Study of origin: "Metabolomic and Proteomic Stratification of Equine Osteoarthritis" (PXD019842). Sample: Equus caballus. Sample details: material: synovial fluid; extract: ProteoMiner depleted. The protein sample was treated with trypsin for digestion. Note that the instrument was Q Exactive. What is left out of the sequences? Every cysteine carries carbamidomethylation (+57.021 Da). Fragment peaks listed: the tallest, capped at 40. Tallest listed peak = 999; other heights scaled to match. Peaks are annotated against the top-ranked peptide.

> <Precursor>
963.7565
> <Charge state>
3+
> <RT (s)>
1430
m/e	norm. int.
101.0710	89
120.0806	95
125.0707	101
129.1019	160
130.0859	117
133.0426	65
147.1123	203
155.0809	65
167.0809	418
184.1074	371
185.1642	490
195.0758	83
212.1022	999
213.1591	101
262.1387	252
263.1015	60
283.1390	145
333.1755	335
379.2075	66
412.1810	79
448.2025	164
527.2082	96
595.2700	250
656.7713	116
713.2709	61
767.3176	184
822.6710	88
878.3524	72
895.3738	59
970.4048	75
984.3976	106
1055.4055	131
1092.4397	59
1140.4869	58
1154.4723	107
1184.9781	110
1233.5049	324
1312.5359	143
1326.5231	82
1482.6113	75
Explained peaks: imm Q at 101.0710 | imm F at 120.0806 | y1-H2O at 129.1019 | y1-NH3 at 130.0859 | imm C(cam) at 133.0426 | y1 at 147.1123 | int(PG) at 155.0809 | int(PN-CO) at 184.1074 | a2 at 185.1642 | int(PN) at 212.1022 | b2 at 213.1591 | y2 at 262.1387 | int(DF) at 263.1015 | int(PGQ) at 283.1390 | y3 at 333.1755 | int(PGQE) at 412.1810 | y4 at 448.2025 | int(PGQED) at 527.2082 | y5 at 595.2700 | y7 at 767.3176 | y8-NH3 at 878.3524 | y8 at 895.3738 | y18++ at 970.4048 | y9 at 1055.4055 | y20++ at 1092.4397 | y10 at 1154.4723 | y22++ at 1184.9781 | y23++ at 1233.5049 | y12 at 1326.5231 | y14 at 1482.6113
Assignment: LVPNPGQEDADRDGVGDVCQGDFDADK [99%]
PTMs: only the fixed ones
Formula: C118H181N35O48S
Intensity explained: 81%
Taxon: Equus caballus
Neutral mass: 2888.248 Da
Residues whose order the peaks leave open: L1-V2, P3-N4, G6-Q7, E8-D9, A10-D13, G14-V15, G16-D17, G21-D22